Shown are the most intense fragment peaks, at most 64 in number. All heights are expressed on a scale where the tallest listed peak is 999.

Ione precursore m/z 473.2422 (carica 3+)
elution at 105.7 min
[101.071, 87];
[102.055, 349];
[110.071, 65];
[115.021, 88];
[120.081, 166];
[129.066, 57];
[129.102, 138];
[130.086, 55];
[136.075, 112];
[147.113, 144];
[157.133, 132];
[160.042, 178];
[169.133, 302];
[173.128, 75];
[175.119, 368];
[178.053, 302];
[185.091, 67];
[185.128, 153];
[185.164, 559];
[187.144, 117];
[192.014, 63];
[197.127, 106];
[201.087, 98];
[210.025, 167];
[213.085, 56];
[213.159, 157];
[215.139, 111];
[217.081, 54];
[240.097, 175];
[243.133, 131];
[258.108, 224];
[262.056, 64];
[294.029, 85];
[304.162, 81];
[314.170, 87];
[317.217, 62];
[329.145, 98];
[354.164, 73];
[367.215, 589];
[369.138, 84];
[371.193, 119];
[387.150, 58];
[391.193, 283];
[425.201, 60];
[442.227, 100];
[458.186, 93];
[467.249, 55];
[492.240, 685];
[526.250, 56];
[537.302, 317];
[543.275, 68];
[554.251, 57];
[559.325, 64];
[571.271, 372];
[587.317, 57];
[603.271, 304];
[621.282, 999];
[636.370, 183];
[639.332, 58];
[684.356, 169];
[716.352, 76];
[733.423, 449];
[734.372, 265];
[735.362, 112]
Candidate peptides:
1. LAEQELIETSER (0.99)
Mods: none; Theoretical neutral mass: 1416.7096 Da; Mass error: -3.4 ppm; Explained intensity: 46%; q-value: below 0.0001
Marked peaks: 101.071 = immonium Q, 102.055 = immonium E, 157.133 = a2, 175.119 = y1, 185.128 = b2, 304.162 = y2, 314.170 = b3, 329.145 = int(AEQ), 369.138 = int(EQE-H2O), 371.193 = int(QEL), 387.150 = int(EQE), 391.193 = y3, 425.201 = b4-NH3, 442.227 = b4, 458.186 = int(AEQE), 492.240 = y4, 543.275 = a5, 571.271 = b5, 603.271 = y5-H2O, 621.282 = y5, 684.356 = b6, 716.352 = y6-H2O, 734.372 = y6

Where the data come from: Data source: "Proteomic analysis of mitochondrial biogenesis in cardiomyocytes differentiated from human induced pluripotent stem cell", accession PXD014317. The study covers Homo sapiens and Mus musculus. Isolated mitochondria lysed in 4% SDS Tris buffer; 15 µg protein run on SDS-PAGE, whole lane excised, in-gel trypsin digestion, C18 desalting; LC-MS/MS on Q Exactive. Experimental condition: material: iPSC-derived cardiomyocytes; time: day 105 of differentiation; extract: mitochondria-enriched protein extract. For digestion, trypsin was used. Which instrument? Q Exactive.